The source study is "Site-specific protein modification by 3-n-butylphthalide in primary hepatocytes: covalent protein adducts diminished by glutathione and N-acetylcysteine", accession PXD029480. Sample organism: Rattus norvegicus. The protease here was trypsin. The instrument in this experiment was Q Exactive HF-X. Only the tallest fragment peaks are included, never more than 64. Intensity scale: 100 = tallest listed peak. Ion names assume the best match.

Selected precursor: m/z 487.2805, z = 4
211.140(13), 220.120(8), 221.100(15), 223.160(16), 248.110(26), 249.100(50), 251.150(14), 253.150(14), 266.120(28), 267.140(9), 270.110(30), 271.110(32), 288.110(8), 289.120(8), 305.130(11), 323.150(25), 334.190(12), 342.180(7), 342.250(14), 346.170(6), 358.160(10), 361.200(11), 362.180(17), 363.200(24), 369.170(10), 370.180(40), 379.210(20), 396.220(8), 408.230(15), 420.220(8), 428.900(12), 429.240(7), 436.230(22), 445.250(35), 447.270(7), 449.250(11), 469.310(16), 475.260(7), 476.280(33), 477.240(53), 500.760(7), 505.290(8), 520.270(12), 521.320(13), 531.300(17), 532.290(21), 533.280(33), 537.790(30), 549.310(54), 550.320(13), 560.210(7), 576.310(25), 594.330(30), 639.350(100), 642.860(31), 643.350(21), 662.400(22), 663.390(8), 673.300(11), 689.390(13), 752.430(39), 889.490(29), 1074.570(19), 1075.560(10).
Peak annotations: 248.110: b(2)-H2O | 249.100: b(2)-NH3 | 251.150: int HI | 266.120: b(2) | 346.170: y(3)-NH3 | 361.200: b(3)-H2O | 362.180: b(3)-NH3 | 363.200: y(3) | 379.210: b(3) | 428.900: y(11)+++ | 436.230: int IGQH | 445.250: y(7)++ | 475.260: b(4)-NH3 | 476.280: y(4) | 500.760: y(8)-NH3++ | 521.320: a(5) | 531.300: b(5)-H2O | 532.290: b(5)-NH3 | 533.280: int PIGQH | 537.790: y(9)++ | 549.310: b(5) | 594.330: y(10)++ | 639.350: y(5) | 642.860: y(11)++ | 662.400: b(6) | 752.430: y(6) | 889.490: y(7) | 1074.570: y(9)
Peptide call: QHILGLPIGQHIYLSTR (99%)
Elemental formula: C89H144N26O23
Monoisotopic mass: 1945.0898 Da
Explained intensity: 58%
Bonds covered: 11 of 16
Protein match: NADH-cytochrome b5 reductase 3 (Cyb5r3, P20070)
Location: 68-84
Precursor neutral mass: 1945.093 Da
Peptide ends: one end was not made by the enzyme
Order not fixed by the main ion series: Q1-H2, L4-G5, G9-Q10, S15-R17